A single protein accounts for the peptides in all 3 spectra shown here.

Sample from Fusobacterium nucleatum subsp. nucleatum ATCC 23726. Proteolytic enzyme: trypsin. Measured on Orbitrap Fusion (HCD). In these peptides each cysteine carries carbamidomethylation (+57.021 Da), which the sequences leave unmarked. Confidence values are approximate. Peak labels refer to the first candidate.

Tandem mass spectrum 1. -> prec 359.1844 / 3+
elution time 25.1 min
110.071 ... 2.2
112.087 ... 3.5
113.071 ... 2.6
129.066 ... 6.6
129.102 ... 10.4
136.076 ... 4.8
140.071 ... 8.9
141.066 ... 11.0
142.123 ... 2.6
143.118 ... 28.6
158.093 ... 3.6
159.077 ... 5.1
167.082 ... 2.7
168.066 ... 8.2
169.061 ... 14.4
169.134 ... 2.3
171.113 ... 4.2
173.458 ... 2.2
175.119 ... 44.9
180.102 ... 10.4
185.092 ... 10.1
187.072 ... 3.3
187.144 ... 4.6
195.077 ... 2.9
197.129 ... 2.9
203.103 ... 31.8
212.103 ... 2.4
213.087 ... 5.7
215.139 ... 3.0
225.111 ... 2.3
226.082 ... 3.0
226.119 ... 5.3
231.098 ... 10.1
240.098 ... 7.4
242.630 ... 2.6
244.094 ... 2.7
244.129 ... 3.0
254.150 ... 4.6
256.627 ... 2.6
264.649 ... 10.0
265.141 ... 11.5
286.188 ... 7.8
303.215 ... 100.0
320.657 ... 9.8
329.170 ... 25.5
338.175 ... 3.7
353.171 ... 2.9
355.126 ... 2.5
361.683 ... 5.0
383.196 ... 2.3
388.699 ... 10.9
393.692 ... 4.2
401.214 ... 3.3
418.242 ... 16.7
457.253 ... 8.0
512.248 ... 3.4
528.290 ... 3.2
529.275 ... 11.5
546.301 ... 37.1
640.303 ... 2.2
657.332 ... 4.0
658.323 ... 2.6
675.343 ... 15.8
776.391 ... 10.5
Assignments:
y1 +R 175.119
y2 +K 303.215
y3 +D 418.242
y4 +Q 546.301
y5 +E 675.343
y5²⁺ 338.175
y6 +T 776.391
y6²⁺ 388.699
b2 +EG 187.072
y1-NH3 158.093
y2-NH3 286.188
y3-NH3 401.214
y4-H2O 528.290
y4-NH3 529.275
y4-H2O²⁺ 264.649
y4-NH3²⁺ 265.141
y5-H2O 657.332
y5-NH3 658.323
y5-H2O²⁺ 329.170
b2-H2O 169.061
b4-H2O 383.196
a2 159.077
internal GL-CO 143.118
internal GL 171.113
internal LT-CO 187.144
internal LT-H2O 197.129
internal TE-CO 203.103
internal TE-H2O 213.087
internal LT 215.139
internal TE 231.098
internal QD 244.094
internal DK 244.129
imm(R-NH3) 112.087
Rank 1: EGLTEQDKR - 99%

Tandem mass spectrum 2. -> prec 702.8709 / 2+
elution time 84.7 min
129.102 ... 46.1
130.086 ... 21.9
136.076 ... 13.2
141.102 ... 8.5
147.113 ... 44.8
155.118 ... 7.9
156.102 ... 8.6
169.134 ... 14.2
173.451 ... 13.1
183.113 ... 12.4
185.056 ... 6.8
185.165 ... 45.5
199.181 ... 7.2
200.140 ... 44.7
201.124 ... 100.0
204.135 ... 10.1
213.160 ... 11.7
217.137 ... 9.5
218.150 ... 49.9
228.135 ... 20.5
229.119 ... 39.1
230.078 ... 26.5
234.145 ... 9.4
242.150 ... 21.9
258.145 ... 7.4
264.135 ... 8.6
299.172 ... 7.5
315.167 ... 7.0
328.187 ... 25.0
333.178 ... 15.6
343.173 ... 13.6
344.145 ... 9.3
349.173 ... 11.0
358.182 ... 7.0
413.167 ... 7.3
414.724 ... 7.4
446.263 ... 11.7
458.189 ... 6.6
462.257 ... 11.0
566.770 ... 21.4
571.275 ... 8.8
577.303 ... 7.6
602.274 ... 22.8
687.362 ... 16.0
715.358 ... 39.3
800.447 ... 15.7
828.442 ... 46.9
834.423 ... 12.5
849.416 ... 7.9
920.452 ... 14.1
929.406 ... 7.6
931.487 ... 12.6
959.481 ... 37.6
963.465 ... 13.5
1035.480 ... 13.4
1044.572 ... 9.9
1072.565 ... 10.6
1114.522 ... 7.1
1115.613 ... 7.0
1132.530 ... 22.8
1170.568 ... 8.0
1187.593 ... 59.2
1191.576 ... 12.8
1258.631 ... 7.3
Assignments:
y1 +K 147.113
y2 +A 218.150
y3 +D 333.178
y4 +L 446.263
y5 +M 577.303
b3 +RAD 343.173
b5 +VC 602.274
b6 +I 715.358
b6²⁺ 358.182
b7 +L 828.442
b7²⁺ 414.724
b8 +M 959.481
b9 +L 1072.565
b10 +D 1187.593
b11 +A 1258.631
y1-H2O 129.102
y1-NH3 130.086
y2-H2O 200.140
y2-NH3 201.124
y3-H2O 315.167
b6-H2O²⁺ 349.173
b10-NH3 1170.568
a6 687.362
a7 800.447
a8 931.487
a9 1044.572
internal LD 229.119
Rank 1: RADVCILMLDAK - 99%
Another precursor seems to contribute: VIDIESGDILDSK [z=2] - b2 213.160, y2 234.145, b3 328.187, y4 462.257, y8 834.423, y9 963.465, y11 1191.576

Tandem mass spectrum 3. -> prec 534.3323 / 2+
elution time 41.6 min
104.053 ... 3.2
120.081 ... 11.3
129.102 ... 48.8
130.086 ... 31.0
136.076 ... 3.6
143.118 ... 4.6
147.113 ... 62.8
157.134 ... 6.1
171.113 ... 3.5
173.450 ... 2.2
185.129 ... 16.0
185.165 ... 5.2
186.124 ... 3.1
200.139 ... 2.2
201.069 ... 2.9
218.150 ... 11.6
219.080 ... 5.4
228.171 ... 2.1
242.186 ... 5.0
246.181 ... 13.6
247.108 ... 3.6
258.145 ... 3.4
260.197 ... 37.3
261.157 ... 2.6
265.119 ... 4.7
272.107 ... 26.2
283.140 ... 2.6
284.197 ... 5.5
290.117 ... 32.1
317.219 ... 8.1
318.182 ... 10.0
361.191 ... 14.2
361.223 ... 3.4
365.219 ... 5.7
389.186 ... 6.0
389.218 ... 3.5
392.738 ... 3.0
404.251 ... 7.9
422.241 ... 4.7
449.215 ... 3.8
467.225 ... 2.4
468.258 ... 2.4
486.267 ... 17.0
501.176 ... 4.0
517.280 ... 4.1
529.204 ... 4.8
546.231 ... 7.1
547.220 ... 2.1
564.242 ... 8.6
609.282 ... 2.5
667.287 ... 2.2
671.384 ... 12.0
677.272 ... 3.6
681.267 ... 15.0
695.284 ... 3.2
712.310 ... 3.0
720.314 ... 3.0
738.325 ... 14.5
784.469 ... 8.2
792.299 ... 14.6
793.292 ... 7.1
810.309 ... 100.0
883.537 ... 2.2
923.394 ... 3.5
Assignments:
y1 +K 147.113
y4 +NAG 389.218
y5 +P 486.267
y7 +GK 671.384
y8 +I 784.469
y8²⁺ 392.738
y9 +V 883.537
b2 +LA 185.129
b3 +V 284.197
y1-H2O 129.102
y1-NH3 130.086
y2-H2O 186.124
y3-NH3 258.145
a2 157.134
internal PNA 283.140
Rank 1: LAVIGKPNAGK - 98%
Another precursor seems to contribute: EYRDMDIK [z=2] - y2 260.197, b3 449.215, b4 564.242, b5 695.284, b6 810.309, b7 923.394

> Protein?
GTPase Der (der, Q8RGV7).

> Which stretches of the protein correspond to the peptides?
LAVIGKPNAGK (179-189), RADVCILMLDAK (258-269), EGLTEQDKR (270-278).

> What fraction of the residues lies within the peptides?
7%, that is 32 of 440 residues.